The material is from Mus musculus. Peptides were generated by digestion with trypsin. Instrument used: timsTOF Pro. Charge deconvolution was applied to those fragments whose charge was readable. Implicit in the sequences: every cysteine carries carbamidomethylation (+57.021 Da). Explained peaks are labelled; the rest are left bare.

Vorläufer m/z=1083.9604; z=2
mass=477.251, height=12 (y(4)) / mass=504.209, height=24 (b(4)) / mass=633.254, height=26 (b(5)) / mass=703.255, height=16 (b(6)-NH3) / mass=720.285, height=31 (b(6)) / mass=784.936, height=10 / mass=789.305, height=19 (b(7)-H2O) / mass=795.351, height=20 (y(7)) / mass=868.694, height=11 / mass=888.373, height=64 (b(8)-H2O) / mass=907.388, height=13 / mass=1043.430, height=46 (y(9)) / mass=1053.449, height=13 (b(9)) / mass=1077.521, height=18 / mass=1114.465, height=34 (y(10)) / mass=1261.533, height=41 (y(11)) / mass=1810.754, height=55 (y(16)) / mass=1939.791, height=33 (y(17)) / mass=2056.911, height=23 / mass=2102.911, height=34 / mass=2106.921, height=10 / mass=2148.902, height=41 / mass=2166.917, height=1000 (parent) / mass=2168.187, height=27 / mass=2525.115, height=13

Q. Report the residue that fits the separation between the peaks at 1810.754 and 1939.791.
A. Spacing 129.037 -> glutamate (E), residue mass 129.043.

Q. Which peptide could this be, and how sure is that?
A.
1. NIEM(ox)ESSVFATM(ox)CSACGLK 99%

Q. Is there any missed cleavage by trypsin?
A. Missed sites: 0.

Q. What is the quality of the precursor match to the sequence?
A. Using the theoretical m/z of 1083.9624, one obtains an error of -1.8 ppm.

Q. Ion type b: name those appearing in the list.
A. b4, b5, b6 and b9.

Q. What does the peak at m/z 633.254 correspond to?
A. Ion b(5) is the peak at m/z 633.254: the first 5 residues (NIEME), charge 1+.